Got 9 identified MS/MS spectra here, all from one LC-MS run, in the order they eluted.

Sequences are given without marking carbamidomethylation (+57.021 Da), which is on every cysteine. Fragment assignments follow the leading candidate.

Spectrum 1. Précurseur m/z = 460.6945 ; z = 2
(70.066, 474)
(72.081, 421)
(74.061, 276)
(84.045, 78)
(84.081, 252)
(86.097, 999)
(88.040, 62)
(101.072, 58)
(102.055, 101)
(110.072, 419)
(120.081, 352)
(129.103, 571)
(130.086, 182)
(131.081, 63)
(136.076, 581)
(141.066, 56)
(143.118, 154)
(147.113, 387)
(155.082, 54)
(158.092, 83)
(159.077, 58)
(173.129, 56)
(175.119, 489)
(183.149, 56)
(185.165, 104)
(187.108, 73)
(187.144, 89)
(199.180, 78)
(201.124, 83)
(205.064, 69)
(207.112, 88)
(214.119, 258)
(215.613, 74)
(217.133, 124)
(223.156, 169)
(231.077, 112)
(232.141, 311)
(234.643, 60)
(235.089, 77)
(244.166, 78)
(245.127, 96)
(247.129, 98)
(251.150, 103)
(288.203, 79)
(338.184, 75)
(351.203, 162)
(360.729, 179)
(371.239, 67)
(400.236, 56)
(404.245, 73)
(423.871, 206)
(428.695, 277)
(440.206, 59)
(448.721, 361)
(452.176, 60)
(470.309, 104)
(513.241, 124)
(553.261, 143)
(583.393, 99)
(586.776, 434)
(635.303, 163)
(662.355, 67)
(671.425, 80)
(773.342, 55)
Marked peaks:
147.113: y1 +K
351.203: y3 +GF
553.261: y5 +SD
773.342: y7 +GY
205.064: b2 +M[Oxidation]G
129.103: y1-H2O
130.086: y1-NH3
141.066: b2-CH4SO
428.695: precursor-CH4SO^2+
84.081: Imm-K-NH3
88.040: Imm-D
120.081: Imm-F
136.076: Imm-Y
Shortlist:
  M[Oxidation]GYSDGFK - 99%
Calculated monoisotopic mass: 919.3746 Da; Mass error: -0.1 ppm; Cleavages seen: 5 of 7; Observed mass: 919.374 Da

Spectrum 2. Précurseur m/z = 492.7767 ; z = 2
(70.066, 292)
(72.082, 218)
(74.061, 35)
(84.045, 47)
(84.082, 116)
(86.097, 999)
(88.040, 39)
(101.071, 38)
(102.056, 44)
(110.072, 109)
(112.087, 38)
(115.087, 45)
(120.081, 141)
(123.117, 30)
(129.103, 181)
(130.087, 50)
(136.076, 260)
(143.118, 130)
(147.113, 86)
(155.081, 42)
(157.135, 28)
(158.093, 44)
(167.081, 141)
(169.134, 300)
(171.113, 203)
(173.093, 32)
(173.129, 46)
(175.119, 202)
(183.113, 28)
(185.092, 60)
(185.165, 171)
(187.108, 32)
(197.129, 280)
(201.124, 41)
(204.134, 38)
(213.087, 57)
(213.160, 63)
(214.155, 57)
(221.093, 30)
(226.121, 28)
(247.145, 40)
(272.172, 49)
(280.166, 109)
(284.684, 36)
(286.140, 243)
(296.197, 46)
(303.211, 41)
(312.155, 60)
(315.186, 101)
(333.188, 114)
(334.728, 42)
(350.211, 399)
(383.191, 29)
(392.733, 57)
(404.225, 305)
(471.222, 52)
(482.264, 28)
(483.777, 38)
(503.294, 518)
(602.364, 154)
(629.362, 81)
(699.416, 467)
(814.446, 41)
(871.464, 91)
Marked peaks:
175.119: y1 +R
333.188: y3 +GT
404.225: y4 +A
503.294: y5 +V
602.364: y6 +V
699.416: y7 +P
350.211: y7^2+
814.446: y8 +D
871.464: y9 +G
171.113: b2 +LG
286.140: b3 +D
383.191: b4 +P
482.264: b5 +V
158.093: y1-NH3
143.118: a2
483.777: precursor-H2O^2+
169.134: PV-CO internal
185.092: DP-CO internal
197.129: PV internal
213.087: DP internal
296.197: PVV internal
312.155: DPV internal
70.066: Imm-P
72.082: Imm-V
74.061: Imm-T
86.097: Imm-L/I
88.040: Imm-D
112.087: Imm-R-NH3
Shortlist:
  LGDPVVAGTR - 99%
Calculated monoisotopic mass: 983.5400 Da; Mass error: -1.2 ppm; Cleavages seen: 8 of 9; Observed mass: 983.539 Da

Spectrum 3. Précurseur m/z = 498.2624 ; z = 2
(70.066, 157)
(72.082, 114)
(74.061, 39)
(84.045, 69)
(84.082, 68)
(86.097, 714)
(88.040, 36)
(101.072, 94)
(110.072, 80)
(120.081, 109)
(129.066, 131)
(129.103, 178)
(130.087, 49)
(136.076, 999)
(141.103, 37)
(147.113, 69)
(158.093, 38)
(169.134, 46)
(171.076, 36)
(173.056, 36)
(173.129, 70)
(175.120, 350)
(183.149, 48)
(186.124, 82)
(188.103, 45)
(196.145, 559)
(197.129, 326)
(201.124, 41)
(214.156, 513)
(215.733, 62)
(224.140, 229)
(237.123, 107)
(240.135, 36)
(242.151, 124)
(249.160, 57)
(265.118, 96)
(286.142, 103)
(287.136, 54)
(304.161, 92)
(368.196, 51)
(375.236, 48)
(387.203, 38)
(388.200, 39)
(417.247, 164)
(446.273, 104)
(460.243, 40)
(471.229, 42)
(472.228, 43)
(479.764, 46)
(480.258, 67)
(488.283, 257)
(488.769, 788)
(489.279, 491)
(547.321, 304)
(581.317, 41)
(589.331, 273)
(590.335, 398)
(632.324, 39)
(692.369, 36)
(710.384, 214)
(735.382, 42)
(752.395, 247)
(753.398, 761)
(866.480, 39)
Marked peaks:
175.120: y1 +R
375.236: y3 +TV
446.273: y4 +A
547.321: y5 +T
710.384: y6 +Y
173.056: b2 +GD
286.142: b3 +L
158.093: y1-NH3
692.369: y6-H2O
72.082: Imm-V
74.061: Imm-T
86.097: Imm-L/I
88.040: Imm-D
136.076: Imm-Y
Shortlist:
  GDLYTATVR - 99%
Calculated monoisotopic mass: 994.5084 Da; Mass error: +1.9 ppm; Cleavages seen: 6 of 8; Observed mass: 994.510 Da

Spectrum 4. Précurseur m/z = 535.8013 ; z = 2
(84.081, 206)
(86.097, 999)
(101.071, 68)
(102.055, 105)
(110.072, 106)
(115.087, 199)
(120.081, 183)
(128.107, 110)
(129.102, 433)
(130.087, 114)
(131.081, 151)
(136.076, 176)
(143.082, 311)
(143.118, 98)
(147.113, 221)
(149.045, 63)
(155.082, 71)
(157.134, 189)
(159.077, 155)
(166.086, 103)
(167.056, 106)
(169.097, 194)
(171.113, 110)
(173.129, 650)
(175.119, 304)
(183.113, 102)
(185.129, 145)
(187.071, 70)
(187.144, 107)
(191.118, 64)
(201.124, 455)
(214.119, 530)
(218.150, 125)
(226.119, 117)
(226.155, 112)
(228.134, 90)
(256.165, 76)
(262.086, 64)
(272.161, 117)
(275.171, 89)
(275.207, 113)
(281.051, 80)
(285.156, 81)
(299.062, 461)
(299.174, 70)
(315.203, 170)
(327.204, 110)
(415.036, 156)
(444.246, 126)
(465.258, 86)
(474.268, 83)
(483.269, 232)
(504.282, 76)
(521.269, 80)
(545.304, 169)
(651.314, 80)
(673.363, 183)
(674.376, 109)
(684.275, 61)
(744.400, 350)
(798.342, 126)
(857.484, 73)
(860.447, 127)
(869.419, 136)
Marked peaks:
175.119: y1 +R
474.268: y4 +AID
545.304: y5 +A
673.363: y6 +Q
744.400: y7 +A
857.484: y8 +L
143.082: b2 +AA
214.119: b3 +A
327.204: b4 +L
115.087: a2
256.165: AAL internal
86.097: Imm-L/I
101.071: Imm-Q
Shortlist:
  AAALAQAAIDR - 99%
Calculated monoisotopic mass: 1069.5880 Da; Mass error: +0.0 ppm; Cleavages seen: 7 of 10; Observed mass: 1069.588 Da

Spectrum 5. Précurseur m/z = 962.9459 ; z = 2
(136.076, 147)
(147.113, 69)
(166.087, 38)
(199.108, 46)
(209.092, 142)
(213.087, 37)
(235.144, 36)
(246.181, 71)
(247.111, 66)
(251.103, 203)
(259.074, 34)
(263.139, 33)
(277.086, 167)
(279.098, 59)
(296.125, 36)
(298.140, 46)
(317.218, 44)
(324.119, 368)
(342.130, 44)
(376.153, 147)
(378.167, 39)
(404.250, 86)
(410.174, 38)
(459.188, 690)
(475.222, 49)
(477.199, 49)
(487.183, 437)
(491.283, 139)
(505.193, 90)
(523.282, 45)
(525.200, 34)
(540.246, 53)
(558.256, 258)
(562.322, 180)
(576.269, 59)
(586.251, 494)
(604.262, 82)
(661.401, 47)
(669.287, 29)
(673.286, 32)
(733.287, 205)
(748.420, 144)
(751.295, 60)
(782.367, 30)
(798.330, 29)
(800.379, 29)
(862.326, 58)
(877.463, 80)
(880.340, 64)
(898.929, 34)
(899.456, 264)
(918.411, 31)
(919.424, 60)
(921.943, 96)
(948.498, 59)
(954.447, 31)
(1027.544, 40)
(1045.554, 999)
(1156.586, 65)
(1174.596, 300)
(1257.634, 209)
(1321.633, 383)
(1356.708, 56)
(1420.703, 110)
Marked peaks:
147.113: y1 +K
246.181: y2 +V
317.218: y3 +A
404.250: y4 +S
491.283: y5 +S
562.322: y6 +A
748.420: y8 +SV
877.463: y9 +E
948.498: y10 +A
1045.554: y11 +P
523.282: y11^2+
1174.596: y12 +E
1321.633: y13 +M[Oxidation]
1420.703: y14 +V
342.130: b3 +EPD
505.193: b4 +Y
604.262: b5 +V
751.295: b6 +M[Oxidation]
880.340: b7 +E
1027.544: y11-H2O
1156.586: y12-H2O
1257.634: y13-CH4SO
1356.708: y14-CH4SO
209.092: b2-H2O
324.119: b3-H2O
487.183: b4-H2O
586.251: b5-H2O
733.287: b6-H2O
862.326: b7-H2O
199.108: a2
477.199: a4
576.269: a5
213.087: PD internal
235.144: YV-CO internal
247.111: VM[Oxidation] internal
251.103: DY-CO internal
259.074: M[Oxidation]E-H2O internal
263.139: YV internal
277.086: M[Oxidation]E internal
279.098: DY internal
298.140: EPA internal
376.153: PDY internal
378.167: DYV internal
410.174: YVM[Oxidation] internal
475.222: PDYV internal
525.200: DYVM[Oxidation] internal
136.076: Imm-Y
Shortlist:
  EPDYVM[Oxidation]EPAESVASSAVK - 99%
Calculated monoisotopic mass: 1923.8772 Da; Mass error: +0.0 ppm; Cleavages seen: 14 of 17; Observed mass: 1923.877 Da

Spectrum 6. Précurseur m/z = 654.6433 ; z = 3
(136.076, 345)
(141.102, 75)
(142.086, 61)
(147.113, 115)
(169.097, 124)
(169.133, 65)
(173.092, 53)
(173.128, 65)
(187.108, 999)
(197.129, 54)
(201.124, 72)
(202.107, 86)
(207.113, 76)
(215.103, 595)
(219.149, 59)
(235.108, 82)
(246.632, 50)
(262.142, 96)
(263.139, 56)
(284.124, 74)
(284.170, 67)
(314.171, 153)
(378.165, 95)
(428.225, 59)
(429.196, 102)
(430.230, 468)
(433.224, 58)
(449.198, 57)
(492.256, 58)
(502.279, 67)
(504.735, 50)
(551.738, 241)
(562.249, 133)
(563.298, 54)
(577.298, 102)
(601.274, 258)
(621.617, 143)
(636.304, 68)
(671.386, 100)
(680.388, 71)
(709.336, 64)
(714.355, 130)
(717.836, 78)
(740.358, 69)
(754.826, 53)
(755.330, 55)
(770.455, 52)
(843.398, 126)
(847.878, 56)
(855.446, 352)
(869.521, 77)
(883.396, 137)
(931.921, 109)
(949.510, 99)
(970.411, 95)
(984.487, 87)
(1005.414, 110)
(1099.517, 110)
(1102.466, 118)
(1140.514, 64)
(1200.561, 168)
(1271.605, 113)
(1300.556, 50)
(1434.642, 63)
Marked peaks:
147.113: y1 +K
284.170: y2 +H
502.279: y4 +AF
855.446: y7 +PQQ
428.225: y7^2+
984.487: y8 +E
1099.517: y9 +D
1200.561: y10 +T
1271.605: y11 +A
636.304: y11^2+
717.836: y12^2+ +Y
215.103: b2 +DV
314.171: b3 +V
429.196: b4 +D
187.108: a2
173.092: AT internal
207.113: YA-CO internal
235.108: YA internal
263.139: VY internal
378.165: DVY internal
709.336: PQQAFH internal
136.076: Imm-Y
Shortlist:
  DVVDVYATDEPQQAFHK - 99%
Calculated monoisotopic mass: 1960.9167 Da; Mass error: -4.4 ppm; Cleavages seen: 12 of 16; Observed mass: 1960.908 Da

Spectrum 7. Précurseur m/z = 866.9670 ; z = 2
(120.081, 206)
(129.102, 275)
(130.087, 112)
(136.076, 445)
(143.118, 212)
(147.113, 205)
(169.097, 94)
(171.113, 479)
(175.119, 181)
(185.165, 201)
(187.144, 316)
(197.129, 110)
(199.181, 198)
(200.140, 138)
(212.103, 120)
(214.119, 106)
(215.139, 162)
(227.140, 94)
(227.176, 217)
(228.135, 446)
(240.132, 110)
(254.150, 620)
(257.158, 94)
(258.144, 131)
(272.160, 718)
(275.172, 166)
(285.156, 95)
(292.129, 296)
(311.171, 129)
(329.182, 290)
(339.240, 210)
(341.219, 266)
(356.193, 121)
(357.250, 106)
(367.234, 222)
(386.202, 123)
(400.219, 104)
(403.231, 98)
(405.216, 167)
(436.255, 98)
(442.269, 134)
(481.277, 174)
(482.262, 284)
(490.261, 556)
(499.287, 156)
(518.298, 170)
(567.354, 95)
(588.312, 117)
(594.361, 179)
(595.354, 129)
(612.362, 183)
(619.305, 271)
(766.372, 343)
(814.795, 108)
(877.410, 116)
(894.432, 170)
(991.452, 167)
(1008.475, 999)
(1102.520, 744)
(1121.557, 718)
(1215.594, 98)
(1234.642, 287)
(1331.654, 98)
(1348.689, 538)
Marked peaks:
147.113: y1 +K
275.172: y2 +Q
403.231: y3 +Q
490.261: y4 +S
619.305: y5 +E
766.372: y6 +F
894.432: y7 +Q
1008.475: y8 +N
1121.557: y9 +I
1234.642: y10 +L
1348.689: y11 +N
171.113: b2 +VA
272.160: b3 +T
499.287: b5 +IN
129.102: y1-H2O
130.087: y1-NH3
258.144: y2-NH3
386.202: y3-NH3
877.410: y7-NH3
991.452: y8-NH3
1331.654: y11-NH3
254.150: b3-H2O
367.234: b4-H2O
481.277: b5-H2O
482.262: b5-NH3
594.361: b6-H2O
143.118: a2
187.144: TI-CO internal
197.129: TI-H2O internal
199.181: LI-CO internal
200.140: IN-CO internal
215.139: TI internal
227.176: LI internal
228.135: IN internal
311.171: TIN-H2O internal
329.182: TIN internal
341.219: INL internal
356.193: INQ internal
400.219: ATIN internal
442.269: TINL internal
120.081: Imm-F
Shortlist:
  VATINLINQFESQQK - 99%
Calculated monoisotopic mass: 1731.9155 Da; Mass error: +2.2 ppm; Cleavages seen: 13 of 14; Observed mass: 1731.919 Da

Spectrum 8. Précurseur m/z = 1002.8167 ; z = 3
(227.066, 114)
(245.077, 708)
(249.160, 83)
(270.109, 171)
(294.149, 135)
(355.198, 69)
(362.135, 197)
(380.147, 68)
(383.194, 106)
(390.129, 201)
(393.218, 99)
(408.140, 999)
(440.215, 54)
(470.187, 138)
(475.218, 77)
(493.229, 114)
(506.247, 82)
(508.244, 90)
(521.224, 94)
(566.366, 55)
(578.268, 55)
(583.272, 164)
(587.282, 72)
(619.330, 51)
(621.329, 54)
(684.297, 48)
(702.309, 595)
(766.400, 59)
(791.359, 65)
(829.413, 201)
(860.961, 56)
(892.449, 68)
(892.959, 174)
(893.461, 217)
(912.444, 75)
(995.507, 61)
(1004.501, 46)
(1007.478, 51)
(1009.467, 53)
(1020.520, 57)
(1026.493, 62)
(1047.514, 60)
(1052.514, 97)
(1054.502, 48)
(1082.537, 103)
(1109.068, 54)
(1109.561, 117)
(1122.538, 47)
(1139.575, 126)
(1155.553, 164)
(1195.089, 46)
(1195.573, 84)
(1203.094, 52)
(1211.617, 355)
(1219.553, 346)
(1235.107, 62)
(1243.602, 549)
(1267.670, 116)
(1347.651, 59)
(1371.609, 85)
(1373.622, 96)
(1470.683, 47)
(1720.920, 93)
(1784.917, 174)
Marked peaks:
294.149: y2 +M[Oxidation]K
393.218: y3 +V
508.244: y4 +D
621.329: y5 +L
892.449: y8 +EAA
1007.478: y9 +D
1219.553: y11 +PD
1347.651: y12 +K
1784.917: y16
892.959: y16^2+
1052.514: y19^2+ +GFD
1109.068: y20^2+ +L
1195.089: y22^2+ +GD
1243.602: y23^2+ +P
245.077: b2 +ED
408.140: b3 +Y
521.224: b4 +I
1155.553: y11-CH4SO
1720.920: y16-CH4SO
860.961: y16-CH4SO^2+
1020.520: y19-CH4SO^2+
1211.617: y23-CH4SO^2+
1235.107: y23-NH3^2+
227.066: b2-H2O
390.129: b3-H2O
380.147: a3
493.229: a4
270.109: PGD internal
383.194: IPGD internal
440.215: DPLN internal
566.366: PLNLK internal
587.282: PGDLGF internal
893.461: y16^2+ isotope
1109.561: y20^2+ isotope
Shortlist:
  EDYIPGDLGFDPLNLKPDDEAALDVM[Oxidation]K - 99%
Calculated monoisotopic mass: 3005.4216 Da; Mass error: +2.2 ppm; Cleavages seen: 15 of 26; Observed mass: 3005.428 Da
Further peaks fit a co-eluting peptide: NPEEIPFTSTGAEYVCESTGAFLTEEK, 3+, precursor 1002.79. Ions: b4 470.187, y4 506.247, b5 583.272, y5 619.330, y6 766.400, y9 995.507, y10 1082.537, y12 1371.609, b13 1373.622, y13 1470.683

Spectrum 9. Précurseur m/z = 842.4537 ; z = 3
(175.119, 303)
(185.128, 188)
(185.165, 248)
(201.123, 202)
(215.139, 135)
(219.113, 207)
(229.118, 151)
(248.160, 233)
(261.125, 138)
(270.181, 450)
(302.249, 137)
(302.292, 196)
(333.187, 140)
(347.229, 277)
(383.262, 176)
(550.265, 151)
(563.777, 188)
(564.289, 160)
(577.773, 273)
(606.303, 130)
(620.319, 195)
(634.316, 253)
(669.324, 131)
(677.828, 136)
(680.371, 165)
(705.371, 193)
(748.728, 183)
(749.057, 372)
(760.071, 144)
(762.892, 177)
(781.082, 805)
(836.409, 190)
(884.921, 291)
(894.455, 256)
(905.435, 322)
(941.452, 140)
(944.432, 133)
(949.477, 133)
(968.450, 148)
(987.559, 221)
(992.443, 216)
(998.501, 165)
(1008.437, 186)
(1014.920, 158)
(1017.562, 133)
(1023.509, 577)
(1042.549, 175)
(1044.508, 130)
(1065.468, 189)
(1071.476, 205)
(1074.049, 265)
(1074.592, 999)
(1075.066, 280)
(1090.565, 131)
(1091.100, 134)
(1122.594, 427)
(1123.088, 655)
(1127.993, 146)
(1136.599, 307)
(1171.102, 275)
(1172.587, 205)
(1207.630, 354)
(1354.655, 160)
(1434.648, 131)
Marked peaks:
248.160: y2 +TK
347.229: y3 +V
987.559: y9
1074.592: y10 +S
1074.049: y18^2+
1122.594: y19^2+ +P
748.728: y19^3+
1171.102: y20^2+ +P
185.128: b2 +AL
968.450: b17-NH3^2+
749.057: y19^3+ isotope
1123.088: y19^2+ isotope
Shortlist:
  ALPPPREPFM[Oxidation]WLSGLEDLIVTK - 90%
Calculated monoisotopic mass: 2524.3400 Da; Mass error: -0.3 ppm; Cleavages seen: 7 of 21; Observed mass: 2524.339 Da

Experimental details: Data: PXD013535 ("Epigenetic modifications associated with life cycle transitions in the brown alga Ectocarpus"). Species: Ectocarpus siliculosus. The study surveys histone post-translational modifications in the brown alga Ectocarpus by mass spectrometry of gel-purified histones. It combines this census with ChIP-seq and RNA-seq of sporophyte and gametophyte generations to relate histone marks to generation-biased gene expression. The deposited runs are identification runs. Experimental condition: strain: Ec32; material: histones from isolated nuclei; extract: acid-extracted histones, SDS-PAGE gel band, protease digest. Digestion enzyme: trypsin. Instrument used: Q Exactive HF-X. Fragmentation used: HCD.